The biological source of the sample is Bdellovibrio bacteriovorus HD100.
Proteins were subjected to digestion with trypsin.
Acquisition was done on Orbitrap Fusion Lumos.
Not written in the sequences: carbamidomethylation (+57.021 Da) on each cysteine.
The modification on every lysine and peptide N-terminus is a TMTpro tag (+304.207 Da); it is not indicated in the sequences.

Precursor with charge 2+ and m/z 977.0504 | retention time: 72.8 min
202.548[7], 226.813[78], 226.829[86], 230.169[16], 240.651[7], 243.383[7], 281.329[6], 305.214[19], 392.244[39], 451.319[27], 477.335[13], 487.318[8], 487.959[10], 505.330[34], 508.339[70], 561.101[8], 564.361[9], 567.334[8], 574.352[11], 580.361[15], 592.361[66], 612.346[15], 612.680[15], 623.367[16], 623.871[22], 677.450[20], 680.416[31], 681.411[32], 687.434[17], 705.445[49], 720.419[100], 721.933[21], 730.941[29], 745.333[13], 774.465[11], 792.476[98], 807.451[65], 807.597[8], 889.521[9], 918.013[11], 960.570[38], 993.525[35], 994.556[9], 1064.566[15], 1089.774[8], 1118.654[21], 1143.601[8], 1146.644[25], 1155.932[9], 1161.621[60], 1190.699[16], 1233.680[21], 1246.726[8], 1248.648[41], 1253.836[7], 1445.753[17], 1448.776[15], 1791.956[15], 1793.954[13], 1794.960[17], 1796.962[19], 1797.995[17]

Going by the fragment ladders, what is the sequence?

Precursor at m/z 977.0504 and 2+, hence neutral mass 1952.086 Da.

Starting from water plus a proton (19.018), the y series reads from the C-terminus:
y1 451.319: +432.301 = K(+304.21)
y2 508.339: +57.020 = G
y3 623.367: +115.028 = D
y4 720.419: +97.052 = P
y5 807.451: +87.032 = S
y6 993.525: +186.074 = W
y7 1064.566: +71.041 = A
y8 1161.621: +97.055 = P
y9 1248.648: +87.027 = S
y11 1448.776: +200.128 = a gap that could be L/I + S, or T + V
From: last y ion; to: whole peptide (MH+); difference: 504.32 = a gap that could be L/I + S, or T + V, after taking off the terminal +304.21

b series, read from the N-terminus, starting from a proton (1.007):
b1 392.244: +391.237 = S with the terminal +304.21
b2 505.330: +113.086 = L/I
b3 592.361: +87.031 = S
b4 705.445: +113.084 = L/I
b5 792.476: +87.031 = S
b6 889.521: +97.045 = P
b7 960.570: +71.049 = A
b8 1146.644: +186.074 = W
b9 1233.680: +87.036 = S
b11 1445.753: +212.073 = a gap that could be D + P
Step from the final b ion to the whole peptide (MH+ - H2O): 489.33 = a gap that could be G + K(+304.21)

Spectrum assigned to SISISPAWSPDGK (calc. 1952.086 Da). Telling L from I takes more than these masses.

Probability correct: 0.99
Peak identities: 451.32: y1, 508.34: y2, 623.37: y3, 720.42: y4, 807.45: y5, 993.53: y6, 1064.57: y7, 1161.62: y8, 1248.65: y9, 1448.78: y11, 392.24: b1, 505.33: b2, 592.36: b3, 705.45: b4, 792.48: b5, 889.52: b6, 960.57: b7, 1146.64: b8, 1233.68: b9, 1445.75: b11, 1143.60: y8-H2O, 487.32: b2-H2O, 574.35: b3-H2O, 687.43: b4-H2O, 774.47: b5-H2O, 477.34: a2, 564.36: a3, 677.45: a4, 1118.65: a8, 305.21: intact tag